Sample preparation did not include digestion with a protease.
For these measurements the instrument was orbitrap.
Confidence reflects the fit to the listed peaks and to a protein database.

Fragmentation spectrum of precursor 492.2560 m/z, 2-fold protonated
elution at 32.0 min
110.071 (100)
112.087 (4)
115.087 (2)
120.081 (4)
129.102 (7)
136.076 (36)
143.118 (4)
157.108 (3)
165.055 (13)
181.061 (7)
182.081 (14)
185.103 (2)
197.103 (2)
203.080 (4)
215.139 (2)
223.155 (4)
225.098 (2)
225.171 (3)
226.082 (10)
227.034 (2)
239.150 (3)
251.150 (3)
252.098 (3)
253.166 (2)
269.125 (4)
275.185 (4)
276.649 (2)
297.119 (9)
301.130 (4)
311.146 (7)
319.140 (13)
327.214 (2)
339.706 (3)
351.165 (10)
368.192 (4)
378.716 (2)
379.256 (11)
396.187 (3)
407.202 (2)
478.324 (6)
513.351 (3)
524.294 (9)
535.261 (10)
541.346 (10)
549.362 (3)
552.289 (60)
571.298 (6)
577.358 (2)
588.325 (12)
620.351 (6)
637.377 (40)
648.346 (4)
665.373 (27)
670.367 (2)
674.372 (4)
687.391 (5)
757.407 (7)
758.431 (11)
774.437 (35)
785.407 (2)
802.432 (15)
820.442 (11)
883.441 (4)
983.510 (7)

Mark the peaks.
110.071: imm. H
112.087: imm. R-17
136.076: imm. Y
182.081: y1
223.155: int. LH-28
226.082: b2
251.150: int. LH
269.125: a3
276.649: b5(2+)
297.119: b3
301.130: y2-18
319.140: y2
327.214: int. AVR
368.192: a4
396.187: b4
524.294: a5
535.261: b5-17
552.289: b5
571.298: y4-17
588.325: y4
637.377: a6
648.346: b6-17
665.373: b6
670.367: y5-17
687.391: y5
758.431: y6
774.437: a7
785.407: b7-17
802.432: b7
983.510: precursor

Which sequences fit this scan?
[Gln->pyro-Glu]-QNAVRLHY, confident

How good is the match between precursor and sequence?
m/z calculated: 492.2565. Resulting error: -1.0 ppm.

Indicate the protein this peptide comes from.
Catenin beta-1 (CTNNB1, P35222), residues 482 to 489.

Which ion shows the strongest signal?
The ion imm. H accounts for m/z 110.071: the immonium ion of histidine.